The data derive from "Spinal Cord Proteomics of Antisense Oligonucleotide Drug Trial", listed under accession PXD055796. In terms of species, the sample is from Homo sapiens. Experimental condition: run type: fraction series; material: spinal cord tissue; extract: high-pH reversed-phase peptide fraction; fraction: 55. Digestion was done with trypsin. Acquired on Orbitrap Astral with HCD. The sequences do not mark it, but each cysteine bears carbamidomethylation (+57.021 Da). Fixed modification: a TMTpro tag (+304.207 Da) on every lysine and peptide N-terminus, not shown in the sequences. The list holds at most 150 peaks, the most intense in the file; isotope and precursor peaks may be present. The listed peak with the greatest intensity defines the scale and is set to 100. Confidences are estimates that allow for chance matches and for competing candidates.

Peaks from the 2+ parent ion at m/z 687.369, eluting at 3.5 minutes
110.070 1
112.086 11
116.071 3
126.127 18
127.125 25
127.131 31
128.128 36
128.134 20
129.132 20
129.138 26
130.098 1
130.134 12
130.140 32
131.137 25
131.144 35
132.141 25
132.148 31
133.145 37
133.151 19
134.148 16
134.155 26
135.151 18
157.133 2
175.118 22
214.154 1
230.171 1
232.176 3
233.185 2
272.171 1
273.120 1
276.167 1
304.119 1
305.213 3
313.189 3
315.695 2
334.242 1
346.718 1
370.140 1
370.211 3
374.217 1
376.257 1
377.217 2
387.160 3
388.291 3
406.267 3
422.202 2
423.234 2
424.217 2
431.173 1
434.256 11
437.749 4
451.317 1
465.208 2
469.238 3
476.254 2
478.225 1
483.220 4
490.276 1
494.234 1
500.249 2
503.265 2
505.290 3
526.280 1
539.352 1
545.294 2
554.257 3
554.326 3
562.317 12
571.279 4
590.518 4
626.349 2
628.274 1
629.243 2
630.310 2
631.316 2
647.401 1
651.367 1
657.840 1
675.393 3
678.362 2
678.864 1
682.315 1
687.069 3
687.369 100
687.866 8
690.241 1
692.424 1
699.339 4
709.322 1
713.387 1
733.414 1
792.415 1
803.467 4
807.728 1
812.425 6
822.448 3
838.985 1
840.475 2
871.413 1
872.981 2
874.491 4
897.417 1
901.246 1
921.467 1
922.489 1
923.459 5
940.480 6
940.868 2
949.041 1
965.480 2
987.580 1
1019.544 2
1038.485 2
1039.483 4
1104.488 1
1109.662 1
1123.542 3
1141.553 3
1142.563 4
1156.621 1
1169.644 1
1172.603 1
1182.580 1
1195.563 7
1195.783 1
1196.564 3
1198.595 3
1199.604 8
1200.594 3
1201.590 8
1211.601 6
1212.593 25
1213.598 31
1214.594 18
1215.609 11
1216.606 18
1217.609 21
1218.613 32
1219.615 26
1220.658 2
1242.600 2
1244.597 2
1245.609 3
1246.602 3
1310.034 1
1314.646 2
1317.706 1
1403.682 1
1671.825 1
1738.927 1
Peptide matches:
- EQLQALN(-nh3)DR | 0.75
Observed mass: 1372.723 Da
Peak assignments: precursor^2 687.37, reporter ion 133.15, reporter ion 128.13, reporter ion 131.14, reporter ion 130.14, reporter ion 127.13, reporter ion 132.15, reporter ion 129.14, reporter ion 134.16, reporter ion 132.14, reporter ion 131.14, reporter ion 127.13, y1 175.12, reporter ion 129.13, reporter ion 128.13, reporter ion 133.15, reporter ion 135.15, reporter ion 126.13, reporter ion 134.15, b2 562.32, reporter ion 130.13, R-NH3 immonium 112.09, b1 434.26, precursor^2 iso1 687.87, b8 1199.60, y8 940.48, y7 812.43, y8-NH3 923.46, y6 699.34, y5 571.28, b5 874.49, y4-NH3 483.22, b4 803.47, b3 675.39, a1 406.27, y3 387.16, intact tag 305.21, y5-NH3 554.26, precursor-H2O^2 678.36, y4 500.25, b2-NH3 545.29, b8-NH3 1182.58, y2-NH3 273.12, b6 987.58, a3 647.40, y3-NH3 370.14, y6-NH3 682.32, precursor-H2O^2 iso1 678.86